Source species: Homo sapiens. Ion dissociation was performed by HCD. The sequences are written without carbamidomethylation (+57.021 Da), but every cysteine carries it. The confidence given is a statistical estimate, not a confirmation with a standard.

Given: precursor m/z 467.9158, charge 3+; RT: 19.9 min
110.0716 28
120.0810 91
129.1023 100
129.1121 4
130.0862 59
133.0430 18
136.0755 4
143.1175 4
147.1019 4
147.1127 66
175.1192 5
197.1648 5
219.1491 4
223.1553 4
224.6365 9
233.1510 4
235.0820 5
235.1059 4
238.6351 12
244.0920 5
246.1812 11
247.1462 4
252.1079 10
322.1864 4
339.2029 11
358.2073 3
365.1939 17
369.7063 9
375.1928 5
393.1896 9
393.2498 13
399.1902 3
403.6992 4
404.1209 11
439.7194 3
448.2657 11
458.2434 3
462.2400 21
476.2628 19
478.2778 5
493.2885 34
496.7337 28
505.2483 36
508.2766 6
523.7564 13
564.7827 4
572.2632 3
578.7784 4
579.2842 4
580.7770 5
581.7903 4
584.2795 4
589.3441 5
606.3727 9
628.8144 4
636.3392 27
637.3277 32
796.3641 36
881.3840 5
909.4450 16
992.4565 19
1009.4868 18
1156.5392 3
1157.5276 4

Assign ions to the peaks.
mz,ion
147.11,y1
246.18,y2
393.25,y3
508.28,y4
636.34,y6
796.36,y7
909.45,y8
523.76,y9^2
580.78,y10^2
637.33,y11^2
493.29,b4
247.15,b4^2
606.37,b5
1009.49,b9
505.25,b9^2
578.78,b10^2
129.10,y1-H2O
130.09,y1-NH3
572.26,y10-NH3^2
628.81,y11-NH3^2
339.20,b3-NH3
476.26,b4-NH3
238.64,b4-NH3^2
589.34,b5-NH3
375.19,b6-NH3^2
403.70,b7-NH3^2
992.46,b9-NH3
496.73,b9-NH3^2
462.24,p-NH3^3
244.09,GAD internal
252.11,NH internal
365.19,LNH internal
404.12,CGAD internal
478.28,LNHL internal
110.07,H immonium
120.08,F immonium
133.04,C(cam) immonium
579.28,b10^2 13C

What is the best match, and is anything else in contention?
1. KLNHLCGADFVK	99%

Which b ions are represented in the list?
b4, b5, b9 and b10.

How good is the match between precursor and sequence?
Compared with the calculated m/z (467.9151), the error amounts to +1.5 ppm.

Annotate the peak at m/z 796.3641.
The peak at m/z 796.3641 is the ion y7, which here means the last 7 residues (CGADFVK), charge 1+.